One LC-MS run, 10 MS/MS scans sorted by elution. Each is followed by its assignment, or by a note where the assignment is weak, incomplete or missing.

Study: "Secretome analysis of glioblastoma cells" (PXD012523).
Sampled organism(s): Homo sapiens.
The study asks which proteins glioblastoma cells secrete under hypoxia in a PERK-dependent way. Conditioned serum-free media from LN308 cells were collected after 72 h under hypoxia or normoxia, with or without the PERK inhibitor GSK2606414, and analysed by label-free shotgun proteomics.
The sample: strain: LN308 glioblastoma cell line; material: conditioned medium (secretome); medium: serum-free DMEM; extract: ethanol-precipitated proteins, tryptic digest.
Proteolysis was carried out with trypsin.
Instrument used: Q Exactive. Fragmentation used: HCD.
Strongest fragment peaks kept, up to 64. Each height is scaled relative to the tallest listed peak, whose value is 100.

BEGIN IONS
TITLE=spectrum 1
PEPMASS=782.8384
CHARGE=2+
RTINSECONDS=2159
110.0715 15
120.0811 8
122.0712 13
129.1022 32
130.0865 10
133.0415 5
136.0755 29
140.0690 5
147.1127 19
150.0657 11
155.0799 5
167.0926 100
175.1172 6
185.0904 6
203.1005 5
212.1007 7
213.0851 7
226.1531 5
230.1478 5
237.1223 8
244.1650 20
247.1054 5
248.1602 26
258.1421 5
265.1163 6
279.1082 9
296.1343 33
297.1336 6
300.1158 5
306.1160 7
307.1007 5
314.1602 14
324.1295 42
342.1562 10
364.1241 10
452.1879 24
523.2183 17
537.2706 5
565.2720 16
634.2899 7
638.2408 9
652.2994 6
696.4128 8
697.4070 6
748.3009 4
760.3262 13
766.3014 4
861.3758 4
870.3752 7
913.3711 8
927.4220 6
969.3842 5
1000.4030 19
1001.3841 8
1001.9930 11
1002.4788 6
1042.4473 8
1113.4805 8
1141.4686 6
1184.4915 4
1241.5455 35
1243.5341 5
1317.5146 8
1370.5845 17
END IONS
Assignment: H(cam)EGAISFQDC(cam)DTK
ID confidence: toss-up
Not ruled out: (cam)-HEGAISFQDC(cam)DTK (long shot)
These differ only in where the modification sits.
Fragment annotation (top candidate): {"immonium H": 110.0715, "immonium F": 120.0811, "y1-H2O": 129.1022, "y1-NH3": 130.0865, "immonium C(cam)": 133.0415, "y1": 147.1127, "a1": 167.0926, "y2-H2O": 230.1478, "y2": 248.1602, "a2": 296.1343, "b2-H2O": 306.1160, "b2": 324.1295, "b4": 452.1879, "y4": 523.2183, "b5": 565.2720, "b6-H2O": 634.2899, "y5": 638.2408, "b6": 652.2994, "y6": 766.3014, "y7": 913.3711, "b8": 927.4220, "y8": 1000.4030, "b9": 1042.4473, "y9": 1113.4805, "y11": 1241.5455, "b11": 1317.5146, "y12": 1370.5845}

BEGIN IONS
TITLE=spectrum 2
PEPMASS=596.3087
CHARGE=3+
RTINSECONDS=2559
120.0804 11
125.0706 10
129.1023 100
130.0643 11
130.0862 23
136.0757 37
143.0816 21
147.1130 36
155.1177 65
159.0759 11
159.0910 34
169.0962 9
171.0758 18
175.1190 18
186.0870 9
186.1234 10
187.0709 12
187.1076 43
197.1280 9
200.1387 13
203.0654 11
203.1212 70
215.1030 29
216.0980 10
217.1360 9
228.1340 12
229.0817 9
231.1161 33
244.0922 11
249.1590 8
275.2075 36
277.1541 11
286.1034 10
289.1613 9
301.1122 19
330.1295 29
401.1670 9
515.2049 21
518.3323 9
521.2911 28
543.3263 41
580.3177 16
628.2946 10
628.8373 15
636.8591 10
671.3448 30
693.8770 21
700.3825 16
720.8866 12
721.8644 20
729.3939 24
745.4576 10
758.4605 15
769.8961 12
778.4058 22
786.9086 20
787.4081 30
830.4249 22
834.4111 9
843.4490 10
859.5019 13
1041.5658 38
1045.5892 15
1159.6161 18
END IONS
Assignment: (+26)-TSDANINWNNLKDKK
ID confidence: very likely
Not ruled out: none
Fragment annotation: {"y1-H2O": 129.1023, "y1-NH3": 130.0862, "y1": 147.1130, "immonium W": 159.0910, "a2": 187.1076, "b2": 215.1030, "y2": 275.2075, "int(DAN)": 301.1122, "b3": 330.1295, "b4": 401.1670, "b5": 515.2049, "y4": 518.3323, "y9²⁺": 580.3177, "b6": 628.2946, "y10²⁺": 636.8591, "y11²⁺": 693.8770, "y12-NH3²⁺": 720.8866, "y12²⁺": 729.3939, "y6": 745.4576, "y13-NH3²⁺": 778.4058, "y13²⁺": 786.9086, "y13²⁺+i": 787.4081, "y14²⁺": 830.4249, "y7": 859.5019, "y8": 1045.5892, "y9": 1159.6161}

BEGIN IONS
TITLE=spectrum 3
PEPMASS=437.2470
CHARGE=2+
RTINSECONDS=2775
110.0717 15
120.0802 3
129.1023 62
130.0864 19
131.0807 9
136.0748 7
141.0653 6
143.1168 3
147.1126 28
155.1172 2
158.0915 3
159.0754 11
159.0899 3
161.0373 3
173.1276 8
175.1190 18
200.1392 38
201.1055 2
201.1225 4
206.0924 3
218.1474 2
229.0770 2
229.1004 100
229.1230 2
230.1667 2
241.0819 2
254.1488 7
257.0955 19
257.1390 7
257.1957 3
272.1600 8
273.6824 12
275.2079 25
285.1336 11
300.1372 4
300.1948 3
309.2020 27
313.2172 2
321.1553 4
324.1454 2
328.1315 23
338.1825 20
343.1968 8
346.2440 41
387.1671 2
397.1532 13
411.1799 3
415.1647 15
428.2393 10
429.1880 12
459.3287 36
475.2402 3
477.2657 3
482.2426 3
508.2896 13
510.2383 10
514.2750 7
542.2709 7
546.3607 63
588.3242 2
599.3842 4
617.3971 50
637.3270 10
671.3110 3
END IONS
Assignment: C(pyrocam)LASIAKK
ID confidence: likely
Not ruled out: none
Fragment annotation: {"y1-H2O": 129.1023, "y1-NH3": 130.0864, "int(AS-CO)": 131.0807, "int(AS-H2O)": 141.0653, "y1": 147.1126, "int(AS)": 159.0754, "int(SI-CO)": 173.1276, "int(AK)": 200.1392, "int(SI)": 201.1225, "a2": 229.1004, "y4²⁺": 230.1667, "int(LAS-H2O)": 254.1488, "b2": 257.0955, "y2-H2O": 257.1957, "int(LAS)": 272.1600, "y5²⁺": 273.6824, "y2": 275.2079, "a3": 300.1372, "y6-H2O²⁺": 300.1948, "y6²⁺": 309.2020, "b3": 328.1315, "int(ASIA)": 343.1968, "y3": 346.2440, "a4": 387.1671, "b4-H2O": 397.1532, "b4": 415.1647, "precursor-H2O²⁺": 428.2393, "y4": 459.3287, "b5-H2O": 510.2383, "y5": 546.3607, "y6-H2O": 599.3842, "y6": 617.3971}

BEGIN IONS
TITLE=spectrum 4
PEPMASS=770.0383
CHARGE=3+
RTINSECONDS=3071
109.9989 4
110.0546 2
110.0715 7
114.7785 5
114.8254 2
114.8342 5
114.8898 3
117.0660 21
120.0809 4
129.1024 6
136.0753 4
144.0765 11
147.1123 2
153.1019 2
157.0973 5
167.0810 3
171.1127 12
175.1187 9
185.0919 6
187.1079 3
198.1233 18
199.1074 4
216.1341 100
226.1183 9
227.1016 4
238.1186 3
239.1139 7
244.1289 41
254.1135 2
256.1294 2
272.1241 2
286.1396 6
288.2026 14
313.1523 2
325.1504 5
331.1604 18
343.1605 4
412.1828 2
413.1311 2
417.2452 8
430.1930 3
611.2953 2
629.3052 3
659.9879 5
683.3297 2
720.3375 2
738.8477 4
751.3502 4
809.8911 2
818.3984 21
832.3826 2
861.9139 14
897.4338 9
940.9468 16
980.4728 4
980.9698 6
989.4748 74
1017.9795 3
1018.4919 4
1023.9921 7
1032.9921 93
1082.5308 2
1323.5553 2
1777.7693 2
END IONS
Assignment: (cam)-SVSPSASPVVC(cam)YQSNRDELR
ID confidence: very likely
Not ruled out: none
Fragment annotation: {"a1": 117.0660, "immonium Y": 136.0753, "int(SP-CO)": 157.0973, "int(SP-H2O)": 167.0810, "y1": 175.1187, "int(SP)": 185.0919, "int(VS)": 187.1079, "a2": 216.1341, "b2-H2O": 226.1183, "int(PSA-H2O)": 238.1186, "b2": 244.1289, "int(SPS-H2O)": 254.1135, "int(PSA)": 256.1294, "int(SPS)": 272.1241, "y2": 288.2026, "b3-H2O": 313.1523, "b3": 331.1604, "int(SPSA)": 343.1605, "y3": 417.2452, "y17³⁺": 659.9879, "y11²⁺": 720.3375, "y13-NH3²⁺": 809.8911, "y13²⁺": 818.3984, "y14²⁺": 861.9139, "y15²⁺": 897.4338, "y16²⁺": 940.9468, "y17-H2O²⁺": 980.4728, "y17-NH3²⁺": 980.9698, "y17²⁺": 989.4748, "y18-H2O²⁺": 1023.9921, "y18²⁺": 1032.9921, "y19²⁺": 1082.5308}

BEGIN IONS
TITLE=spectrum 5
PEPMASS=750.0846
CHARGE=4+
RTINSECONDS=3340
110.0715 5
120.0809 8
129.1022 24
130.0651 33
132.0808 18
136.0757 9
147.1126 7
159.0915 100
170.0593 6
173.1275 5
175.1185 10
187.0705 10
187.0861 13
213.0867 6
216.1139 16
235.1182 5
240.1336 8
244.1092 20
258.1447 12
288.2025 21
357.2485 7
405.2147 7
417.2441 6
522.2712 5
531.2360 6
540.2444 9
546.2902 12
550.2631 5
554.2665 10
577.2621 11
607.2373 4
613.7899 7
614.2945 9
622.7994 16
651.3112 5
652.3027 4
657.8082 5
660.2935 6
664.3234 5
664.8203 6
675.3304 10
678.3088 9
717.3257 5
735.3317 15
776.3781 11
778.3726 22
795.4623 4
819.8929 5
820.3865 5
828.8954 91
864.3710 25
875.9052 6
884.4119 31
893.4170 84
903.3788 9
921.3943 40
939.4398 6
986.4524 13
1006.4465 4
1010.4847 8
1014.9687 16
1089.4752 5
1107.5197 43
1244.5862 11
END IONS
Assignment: no reliable match

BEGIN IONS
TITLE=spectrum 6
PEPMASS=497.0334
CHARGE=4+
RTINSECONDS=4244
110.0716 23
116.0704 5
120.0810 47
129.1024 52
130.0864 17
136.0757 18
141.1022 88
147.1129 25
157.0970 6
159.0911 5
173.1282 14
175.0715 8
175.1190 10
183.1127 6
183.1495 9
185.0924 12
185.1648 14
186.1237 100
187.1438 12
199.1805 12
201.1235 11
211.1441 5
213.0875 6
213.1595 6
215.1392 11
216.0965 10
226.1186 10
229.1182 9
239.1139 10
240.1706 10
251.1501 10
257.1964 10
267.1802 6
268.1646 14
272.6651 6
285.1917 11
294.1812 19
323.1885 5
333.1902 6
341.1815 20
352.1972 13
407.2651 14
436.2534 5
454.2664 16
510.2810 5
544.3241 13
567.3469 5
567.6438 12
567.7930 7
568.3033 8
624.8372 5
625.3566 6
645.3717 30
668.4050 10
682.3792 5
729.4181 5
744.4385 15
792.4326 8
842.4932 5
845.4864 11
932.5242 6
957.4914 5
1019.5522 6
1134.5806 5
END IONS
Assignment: no reliable match

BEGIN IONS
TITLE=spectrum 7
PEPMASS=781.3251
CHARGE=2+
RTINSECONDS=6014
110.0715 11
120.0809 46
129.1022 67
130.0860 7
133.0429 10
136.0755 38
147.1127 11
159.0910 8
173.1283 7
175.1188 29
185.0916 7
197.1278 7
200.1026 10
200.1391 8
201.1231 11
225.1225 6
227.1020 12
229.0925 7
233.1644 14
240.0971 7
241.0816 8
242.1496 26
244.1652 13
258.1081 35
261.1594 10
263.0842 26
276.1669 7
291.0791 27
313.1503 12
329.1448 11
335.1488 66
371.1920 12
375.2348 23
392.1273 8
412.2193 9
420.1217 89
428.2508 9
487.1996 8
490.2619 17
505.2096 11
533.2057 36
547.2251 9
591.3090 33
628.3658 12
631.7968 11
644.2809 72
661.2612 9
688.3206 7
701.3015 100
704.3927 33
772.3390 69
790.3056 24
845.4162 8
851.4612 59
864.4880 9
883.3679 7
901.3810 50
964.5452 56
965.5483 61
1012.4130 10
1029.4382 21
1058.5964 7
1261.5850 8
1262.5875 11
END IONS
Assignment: C(pyrocam)FELQEAGPPDC(cam)R
ID confidence: likely
Not ruled out: none
Fragment annotation: {"immonium F": 120.0809, "immonium C(cam)": 133.0429, "y1": 175.1188, "int(QE-H2O)": 240.0971, "int(LQ)": 242.1496, "int(QE)": 258.1081, "a2": 263.0842, "b2": 291.0791, "int(QEA)": 329.1448, "y2": 335.1488, "int(ELQ)": 371.1920, "a3": 392.1273, "b3": 420.1217, "a4": 505.2096, "b4": 533.2057, "y4": 547.2251, "y5": 644.2809, "b5": 661.2612, "y6": 701.3015, "y7": 772.3390, "b6": 790.3056, "y8-H2O": 883.3679, "y8": 901.3810, "y9-NH3": 1012.4130, "y9": 1029.4382}

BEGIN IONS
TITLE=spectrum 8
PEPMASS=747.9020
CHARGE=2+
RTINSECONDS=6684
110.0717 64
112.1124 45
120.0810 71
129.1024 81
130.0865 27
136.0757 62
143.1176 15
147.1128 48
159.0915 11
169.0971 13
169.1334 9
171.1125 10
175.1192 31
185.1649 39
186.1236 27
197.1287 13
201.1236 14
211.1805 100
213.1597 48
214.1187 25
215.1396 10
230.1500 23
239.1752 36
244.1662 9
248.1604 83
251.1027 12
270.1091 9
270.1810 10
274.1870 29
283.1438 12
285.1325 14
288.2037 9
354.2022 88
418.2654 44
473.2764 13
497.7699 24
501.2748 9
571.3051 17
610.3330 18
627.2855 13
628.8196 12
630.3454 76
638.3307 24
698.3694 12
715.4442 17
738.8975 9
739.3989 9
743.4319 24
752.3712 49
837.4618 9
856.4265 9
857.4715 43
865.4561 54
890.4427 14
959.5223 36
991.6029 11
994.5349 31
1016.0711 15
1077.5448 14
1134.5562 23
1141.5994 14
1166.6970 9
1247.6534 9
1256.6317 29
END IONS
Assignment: (+26)-VLDFHNLPDGITK
ID confidence: likely
Not ruled out: none
Fragment annotation: {"immonium H": 110.0717, "immonium F": 120.0810, "y1-H2O": 129.1024, "y1-NH3": 130.0865, "int(GI-CO)": 143.1176, "y1": 147.1128, "int(GI)": 171.1125, "int(IT-H2O)": 197.1287, "a2": 211.1805, "int(IT)": 215.1396, "y2-H2O": 230.1500, "b2": 239.1752, "y2": 248.1604, "int(PDG)": 270.1091, "int(FH)": 285.1325, "b3": 354.2022, "y4": 418.2654, "a4": 473.2764, "y9²⁺": 497.7699, "b4": 501.2748, "y10²⁺": 571.3051, "a5": 610.3330, "y11²⁺": 628.8196, "y6": 630.3454, "b5": 638.3307, "precursor-H2O²⁺": 738.8975, "precursor-H2O²⁺+i": 739.3989, "y7": 743.4319, "b6": 752.3712, "a7": 837.4618, "y8": 857.4715, "b7": 865.4561, "y9": 994.5349, "b9": 1077.5448, "b10": 1134.5562, "y10": 1141.5994, "b11": 1247.6534, "y11": 1256.6317}

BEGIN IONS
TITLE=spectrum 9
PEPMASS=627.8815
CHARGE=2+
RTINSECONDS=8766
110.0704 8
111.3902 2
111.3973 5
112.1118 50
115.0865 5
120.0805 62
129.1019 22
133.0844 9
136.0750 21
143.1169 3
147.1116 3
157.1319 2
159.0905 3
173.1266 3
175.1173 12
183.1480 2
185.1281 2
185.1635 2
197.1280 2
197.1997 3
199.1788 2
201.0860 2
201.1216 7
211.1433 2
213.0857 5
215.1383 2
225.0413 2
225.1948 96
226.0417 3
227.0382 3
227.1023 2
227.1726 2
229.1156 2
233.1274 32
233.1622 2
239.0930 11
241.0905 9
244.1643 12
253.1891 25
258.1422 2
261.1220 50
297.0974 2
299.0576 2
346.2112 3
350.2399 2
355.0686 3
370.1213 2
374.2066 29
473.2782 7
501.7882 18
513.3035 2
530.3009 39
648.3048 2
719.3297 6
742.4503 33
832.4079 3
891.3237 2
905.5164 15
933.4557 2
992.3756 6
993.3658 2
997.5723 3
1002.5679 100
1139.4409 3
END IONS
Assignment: (+26)-LLPYIVGVAQR
ID confidence: very likely
Not ruled out: none
Fragment annotation: {"a1": 112.1118, "immonium Y": 136.0750, "y1": 175.1173, "int(LP-CO)": 183.1480, "int(LP)": 211.1433, "a2": 225.1948, "int(PY-CO)": 233.1274, "b2": 253.1891, "int(PY)": 261.1220, "b3": 350.2399, "y3": 374.2066, "y4": 473.2782, "y9²⁺": 501.7882, "b4": 513.3035, "y5": 530.3009, "y7": 742.4503, "y8": 905.5164, "y9": 1002.5679}

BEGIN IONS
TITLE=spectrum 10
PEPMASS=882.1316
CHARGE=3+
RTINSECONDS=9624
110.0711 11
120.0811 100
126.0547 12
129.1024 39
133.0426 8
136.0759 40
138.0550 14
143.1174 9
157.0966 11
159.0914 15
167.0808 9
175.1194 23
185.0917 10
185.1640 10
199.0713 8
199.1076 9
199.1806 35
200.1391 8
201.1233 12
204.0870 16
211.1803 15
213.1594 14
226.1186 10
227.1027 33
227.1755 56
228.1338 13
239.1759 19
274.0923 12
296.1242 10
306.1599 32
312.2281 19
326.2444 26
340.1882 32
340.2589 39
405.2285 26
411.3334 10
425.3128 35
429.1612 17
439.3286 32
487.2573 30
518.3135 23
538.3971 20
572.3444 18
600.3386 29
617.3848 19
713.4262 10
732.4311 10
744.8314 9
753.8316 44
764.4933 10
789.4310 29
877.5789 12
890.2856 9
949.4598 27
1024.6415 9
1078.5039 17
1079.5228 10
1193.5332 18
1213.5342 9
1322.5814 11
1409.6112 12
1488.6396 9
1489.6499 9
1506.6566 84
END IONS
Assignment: ILIVVPEIFLPSEDEC(cam)GDVLVMR selected as M+1
ID confidence: near certain
Not ruled out: none
Fragment annotation: {"immonium F": 120.0811, "immonium C(cam)": 133.0426, "int(PS-CO)": 157.0966, "int(PS-H2O)": 167.0808, "y1": 175.1194, "int(PS)": 185.0917, "int(IV-CO)": 185.1640, "int(PE-CO)": 199.1076, "a2": 199.1806, "int(IV)": 213.1594, "int(PE)": 227.1027, "b2": 227.1755, "y2": 306.1599, "int(IVV)": 312.2281, "int(LIV)": 326.2444, "int(PEI)": 340.1882, "b3": 340.2589, "y3": 405.2285, "a4": 411.3334, "int(LIVV)": 425.3128, "int(PSED)": 429.1612, "b4": 439.3286, "int(PEIF)": 487.2573, "y4": 518.3135, "b5": 538.3971, "int(PEIFL)": 600.3386, "y5": 617.3848, "y13-H2O²⁺": 744.8314, "y13²⁺": 753.8316, "b7": 764.4933, "y7": 789.4310, "b8": 877.5789, "y8": 949.4598, "b9": 1024.6415, "y9": 1078.5039, "y10": 1193.5332, "y11": 1322.5814, "y12": 1409.6112, "y13-H2O": 1488.6396, "y13-H2O+i": 1489.6499, "y13": 1506.6566}